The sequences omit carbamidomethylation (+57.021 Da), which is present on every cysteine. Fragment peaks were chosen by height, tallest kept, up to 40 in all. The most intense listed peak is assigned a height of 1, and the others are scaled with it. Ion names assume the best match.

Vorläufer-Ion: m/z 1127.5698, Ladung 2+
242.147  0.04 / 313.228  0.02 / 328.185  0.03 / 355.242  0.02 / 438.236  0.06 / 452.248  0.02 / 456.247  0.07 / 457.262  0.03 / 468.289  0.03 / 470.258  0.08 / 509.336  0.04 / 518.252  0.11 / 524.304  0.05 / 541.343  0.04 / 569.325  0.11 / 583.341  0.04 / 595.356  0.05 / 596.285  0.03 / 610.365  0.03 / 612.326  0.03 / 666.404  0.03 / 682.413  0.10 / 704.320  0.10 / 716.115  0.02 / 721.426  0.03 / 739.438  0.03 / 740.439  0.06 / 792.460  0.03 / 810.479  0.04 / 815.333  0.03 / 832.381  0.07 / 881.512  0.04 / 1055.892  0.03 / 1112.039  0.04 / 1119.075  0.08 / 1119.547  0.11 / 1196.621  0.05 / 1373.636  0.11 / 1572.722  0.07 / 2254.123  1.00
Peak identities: y4 at 518.252; y6 +GE at 704.320; y7 +Q at 832.381; y12 at 1373.636; y15 +GAA at 1572.722; b3 +AGL at 242.147; b5 +VD at 456.247; b6 +I at 569.325; b7 +I at 682.413; b8 +G at 739.438; b9 +A at 810.479; b10 +A at 881.512; b5-18 at 438.236; b8-18 at 721.426; b9-18 at 792.460; p-17^2 at 1119.075; p at 2254.123; internal-LVD at 328.185
Call: AGLVDIIGAAGEQNIQGEDQQK
Confidence in the match: 90%
Not ruled out: none
Elemental formula: C94H156N28O36; Calculated monoisotopic mass: 2253.1237 Da; Error: +0.6 ppm; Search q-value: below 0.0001; Organism: Flavobacterium johnsoniae; Measured neutral mass: 2253.125 Da; Residues the ladder does not order: A1-L3, V4-D5, G11-I15, G17-E18, D19-K22

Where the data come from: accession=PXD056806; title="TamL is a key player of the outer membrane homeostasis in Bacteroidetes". The sample was obtained from Flavobacterium johnsoniae. Experimental condition: medium: CYE medium. The peptides come from proteins digested with trypsin. MS/MS acquired on timsTOF Pro.